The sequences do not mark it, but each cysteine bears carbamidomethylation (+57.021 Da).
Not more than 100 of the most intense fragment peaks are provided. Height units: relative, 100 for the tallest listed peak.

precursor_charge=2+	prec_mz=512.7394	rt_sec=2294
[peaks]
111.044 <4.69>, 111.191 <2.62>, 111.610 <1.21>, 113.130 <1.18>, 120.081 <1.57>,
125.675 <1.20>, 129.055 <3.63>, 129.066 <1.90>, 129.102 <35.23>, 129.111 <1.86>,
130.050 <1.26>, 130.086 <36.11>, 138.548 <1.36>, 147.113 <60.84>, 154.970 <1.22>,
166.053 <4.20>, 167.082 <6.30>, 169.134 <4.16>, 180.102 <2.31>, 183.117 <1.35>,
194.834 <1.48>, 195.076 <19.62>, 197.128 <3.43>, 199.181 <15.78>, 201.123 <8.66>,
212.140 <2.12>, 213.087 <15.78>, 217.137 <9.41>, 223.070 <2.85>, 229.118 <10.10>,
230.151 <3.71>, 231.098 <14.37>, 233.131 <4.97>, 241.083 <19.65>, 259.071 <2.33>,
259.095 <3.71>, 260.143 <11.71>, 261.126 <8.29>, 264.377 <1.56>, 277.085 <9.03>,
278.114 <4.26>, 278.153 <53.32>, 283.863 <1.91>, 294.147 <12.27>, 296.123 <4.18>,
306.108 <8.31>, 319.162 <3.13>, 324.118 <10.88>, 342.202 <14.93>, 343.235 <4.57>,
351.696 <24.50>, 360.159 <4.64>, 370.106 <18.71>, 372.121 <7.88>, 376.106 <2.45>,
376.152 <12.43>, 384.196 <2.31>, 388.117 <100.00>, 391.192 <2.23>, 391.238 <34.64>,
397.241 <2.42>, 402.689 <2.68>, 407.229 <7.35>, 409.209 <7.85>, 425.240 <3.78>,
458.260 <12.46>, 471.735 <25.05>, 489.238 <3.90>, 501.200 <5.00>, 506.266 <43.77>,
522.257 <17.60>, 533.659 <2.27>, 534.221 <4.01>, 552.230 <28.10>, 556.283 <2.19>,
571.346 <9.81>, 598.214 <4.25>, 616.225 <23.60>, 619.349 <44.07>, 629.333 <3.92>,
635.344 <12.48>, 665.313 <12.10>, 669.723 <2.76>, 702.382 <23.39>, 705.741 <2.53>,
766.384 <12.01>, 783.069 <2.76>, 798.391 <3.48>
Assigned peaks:
| m/z | ion |
|---|---|
| 147.113 | y1 +K |
| 278.153 | y2 +M |
| 391.238 | y3 +I |
| 506.266 | y4 +D |
| 619.349 | y5 +L |
| 766.384 | y6 +M[Oxidation] |
| 259.095 | b2 +EE |
| 129.102 | y1-H2O |
| 130.086 | y1-NH3 |
| 260.143 | y2-H2O |
| 261.126 | y2-NH3 |
| 489.238 | y4-NH3 |
| 702.382 | y6-CH4SO |
| 241.083 | b2-H2O |
| 388.117 | b3-H2O |
| 501.200 | b4-H2O |
| 616.225 | b5-H2O |
| 231.098 | a2 |
| 201.123 | LD-CO internal |
| 229.118 | LD internal |
| 277.085 | EM[Oxidation] internal |
| 342.202 | LDI internal |
| 360.159 | DIM internal |
| 376.152 | M[Oxidation]LD internal |
Match: EEM[Oxidation]LDIMK - confident
Mass error: +2.5 ppm | Explained intensity: 60% | Bond coverage: 6 of 7 | Stretches of unproven order: none

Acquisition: The sample was sourced from Homo sapiens. Protein cleavage by trypsin. Fragmentation was done with HCD.